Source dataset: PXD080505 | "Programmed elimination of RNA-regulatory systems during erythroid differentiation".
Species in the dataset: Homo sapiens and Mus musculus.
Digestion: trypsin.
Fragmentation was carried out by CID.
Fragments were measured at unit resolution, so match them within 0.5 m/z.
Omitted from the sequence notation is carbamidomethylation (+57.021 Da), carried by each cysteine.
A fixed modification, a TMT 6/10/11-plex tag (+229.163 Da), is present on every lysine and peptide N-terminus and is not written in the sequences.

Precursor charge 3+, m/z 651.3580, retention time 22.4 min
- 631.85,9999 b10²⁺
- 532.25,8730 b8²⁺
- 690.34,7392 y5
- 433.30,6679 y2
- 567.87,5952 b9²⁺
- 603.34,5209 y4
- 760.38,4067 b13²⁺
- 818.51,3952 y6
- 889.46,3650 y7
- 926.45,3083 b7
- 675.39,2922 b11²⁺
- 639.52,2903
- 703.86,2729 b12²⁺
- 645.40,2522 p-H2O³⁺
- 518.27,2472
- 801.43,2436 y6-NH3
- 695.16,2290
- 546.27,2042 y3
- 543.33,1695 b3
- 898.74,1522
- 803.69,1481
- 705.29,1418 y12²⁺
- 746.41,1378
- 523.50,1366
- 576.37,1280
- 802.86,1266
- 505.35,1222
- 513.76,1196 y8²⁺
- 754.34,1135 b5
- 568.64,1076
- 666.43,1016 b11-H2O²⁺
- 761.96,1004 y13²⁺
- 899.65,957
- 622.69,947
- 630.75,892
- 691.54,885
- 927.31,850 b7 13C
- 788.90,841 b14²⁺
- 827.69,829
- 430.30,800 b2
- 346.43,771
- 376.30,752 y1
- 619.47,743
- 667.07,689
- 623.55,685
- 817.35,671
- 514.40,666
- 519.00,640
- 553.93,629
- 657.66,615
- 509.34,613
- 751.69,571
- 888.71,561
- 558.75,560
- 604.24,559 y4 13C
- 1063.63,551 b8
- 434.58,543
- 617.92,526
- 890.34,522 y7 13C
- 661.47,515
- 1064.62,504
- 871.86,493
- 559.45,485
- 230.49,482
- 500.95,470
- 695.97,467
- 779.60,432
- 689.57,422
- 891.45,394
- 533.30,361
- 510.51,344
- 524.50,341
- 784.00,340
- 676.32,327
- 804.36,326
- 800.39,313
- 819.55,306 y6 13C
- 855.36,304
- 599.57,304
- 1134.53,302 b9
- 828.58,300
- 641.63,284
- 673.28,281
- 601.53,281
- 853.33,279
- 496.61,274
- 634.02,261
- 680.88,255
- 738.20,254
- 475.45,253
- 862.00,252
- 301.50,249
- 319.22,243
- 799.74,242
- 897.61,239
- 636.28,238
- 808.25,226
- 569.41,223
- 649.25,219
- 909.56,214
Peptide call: AELPNGDHAQSGLGK
Reliability: confident
Could also be: none found
Mods: only the fixed ones; Molecular formula: C78[13C]8H140N22[15N]2O27; Calculated monoisotopic mass: 1951.0529 Da; Explained intensity: 65%; Bond coverage: 11 of 14; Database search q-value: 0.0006; Species: Mus musculus; Measured neutral mass: 1951.052 Da